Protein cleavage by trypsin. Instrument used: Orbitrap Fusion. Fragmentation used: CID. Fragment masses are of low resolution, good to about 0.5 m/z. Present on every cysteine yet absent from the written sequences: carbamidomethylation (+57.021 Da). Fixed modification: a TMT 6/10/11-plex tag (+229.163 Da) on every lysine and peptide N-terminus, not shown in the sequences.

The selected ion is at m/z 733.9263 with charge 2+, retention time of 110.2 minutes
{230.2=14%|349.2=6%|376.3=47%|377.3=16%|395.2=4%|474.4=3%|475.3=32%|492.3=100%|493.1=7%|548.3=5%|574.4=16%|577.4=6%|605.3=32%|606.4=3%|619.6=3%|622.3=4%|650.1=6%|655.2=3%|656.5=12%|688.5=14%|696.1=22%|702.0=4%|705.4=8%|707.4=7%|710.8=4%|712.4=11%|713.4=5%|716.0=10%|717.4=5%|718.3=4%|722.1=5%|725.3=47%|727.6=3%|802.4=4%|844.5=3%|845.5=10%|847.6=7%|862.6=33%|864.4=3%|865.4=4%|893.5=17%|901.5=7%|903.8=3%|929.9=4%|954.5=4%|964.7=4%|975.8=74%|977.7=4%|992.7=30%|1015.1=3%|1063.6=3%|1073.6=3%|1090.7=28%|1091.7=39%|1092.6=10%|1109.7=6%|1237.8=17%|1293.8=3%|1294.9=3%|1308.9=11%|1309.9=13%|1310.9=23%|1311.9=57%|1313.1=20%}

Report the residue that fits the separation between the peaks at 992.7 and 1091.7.
The two peaks differ by 99.0; this matches valine (V), residue mass 99.1.

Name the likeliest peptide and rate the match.
FDIQCVVK
Reliability: 99%
Not ruled out: none found

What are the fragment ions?
* 349.2 = a1
* 376.3 = y1
* 377.3 = b1
* 474.4 = b2-H2O
* 475.3 = y2
* 492.3 = b2
* 574.4 = y3
* 577.4 = a3
* 605.3 = b3
* 606.4 = b3 isotope
* 705.4 = a4
* 717.4 = y4-NH3
* 725.3 = parent-H2O^2
* 845.5 = y5-NH3
* 862.6 = y5
* 893.5 = b5
* 975.8 = y6
* 992.7 = b6
* 1063.6 = a7
* 1090.7 = y7
* 1091.7 = b7
* 1092.6 = b7 isotope

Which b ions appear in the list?
b1, b2, b3, b5, b6 and b7.

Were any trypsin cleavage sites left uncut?
It has none.